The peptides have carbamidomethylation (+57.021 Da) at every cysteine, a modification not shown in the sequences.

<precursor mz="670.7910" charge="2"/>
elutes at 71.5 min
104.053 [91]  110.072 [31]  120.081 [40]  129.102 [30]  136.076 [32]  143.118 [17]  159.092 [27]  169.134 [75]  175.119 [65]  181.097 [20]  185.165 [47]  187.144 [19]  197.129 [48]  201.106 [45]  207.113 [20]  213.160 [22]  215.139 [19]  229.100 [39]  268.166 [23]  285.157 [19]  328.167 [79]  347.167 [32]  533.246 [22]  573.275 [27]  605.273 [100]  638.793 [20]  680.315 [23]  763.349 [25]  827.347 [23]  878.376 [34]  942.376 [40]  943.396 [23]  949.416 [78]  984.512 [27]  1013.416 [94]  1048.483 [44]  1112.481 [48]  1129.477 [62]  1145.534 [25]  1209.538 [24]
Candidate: MPVADM[Oxidation]FWGDR
Conf.: 99%
Alternatives: none in contention
Mods: oxidation on M6 | Theoretical neutral mass: 1339.5689 Da | Precursor error: -1.1 ppm | Share of listed intensity explained: 75% | Backbone bonds with an ion: 9 of 10 | Observed mass: 1339.567 Da | Order taken from the database: G9-D10
Labelled peaks: 175.119 -> y1, 347.167 -> y3, 533.246 -> y4, 680.315 -> y5, 827.347 -> y6, 942.376 -> y7, 1013.416 -> y8, 1112.481 -> y9, 1209.538 -> y10, 605.273 -> y10²⁺, 229.100 -> b2, 328.167 -> b3, 763.349 -> y6-CH4SO, 878.376 -> y7-CH4SO, 949.416 -> y8-CH4SO, 1048.483 -> y9-CH4SO, 1145.534 -> y10-CH4SO, 573.275 -> y10-CH4SO²⁺, 201.106 -> a2, 638.793 -> prec-CH4SO²⁺, 169.134 -> int PV-CO, 197.129 -> int PV, 268.166 -> int PVA, 104.053 -> immonium M, 120.081 -> immonium F, 159.092 -> immonium W

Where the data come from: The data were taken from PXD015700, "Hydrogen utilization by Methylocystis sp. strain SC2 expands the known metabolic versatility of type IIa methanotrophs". Source organism: Methylocystis hydrogenophila. Recorded for this sample: strain: SC2; material: cells. Proteins were proteolysed with trypsin. What were the spectra measured on? Q Exactive.